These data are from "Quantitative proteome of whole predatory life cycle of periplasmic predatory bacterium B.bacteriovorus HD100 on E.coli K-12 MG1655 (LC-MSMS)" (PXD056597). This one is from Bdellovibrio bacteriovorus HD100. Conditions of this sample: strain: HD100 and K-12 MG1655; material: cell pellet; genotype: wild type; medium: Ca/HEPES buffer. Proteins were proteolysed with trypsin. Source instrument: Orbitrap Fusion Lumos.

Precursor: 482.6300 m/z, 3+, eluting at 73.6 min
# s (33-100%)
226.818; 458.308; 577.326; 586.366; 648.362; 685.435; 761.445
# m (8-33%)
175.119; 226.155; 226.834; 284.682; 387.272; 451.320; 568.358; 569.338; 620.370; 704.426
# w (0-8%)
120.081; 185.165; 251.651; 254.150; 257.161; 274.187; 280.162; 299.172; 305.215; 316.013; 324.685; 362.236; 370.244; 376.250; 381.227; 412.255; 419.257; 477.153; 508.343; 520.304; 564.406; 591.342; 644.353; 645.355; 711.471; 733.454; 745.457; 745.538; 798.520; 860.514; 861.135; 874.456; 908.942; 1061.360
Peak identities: 175.12 y1, 257.16 y2-NH3, 274.19 y2, 299.17 internal-VQA, 305.22 cleaved tag, 362.24 b1, 370.24 y3-NH3, 387.27 y3, 412.26 internal-ALVQ, 419.26 b2, 458.31 y4, 520.30 b3, 569.34 y5-NH3, 577.33 b4, 586.37 y5, 620.37 a5, 648.36 b5, 685.44 y6, 733.45 a6, 761.45 b6, 798.52 y7, 860.51 b7
Peptide matches: {"(+304.21)-GGTGALVQALVR": 0.99}
Modifications: a TMTpro tag on the N-terminus
Molecular formula: C57[13C]7H113N17[15N]2O18
Bond coverage: 11 of 11
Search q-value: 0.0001
Species: Bdellovibrio bacteriovorus
Measured neutral mass: 1444.868 Da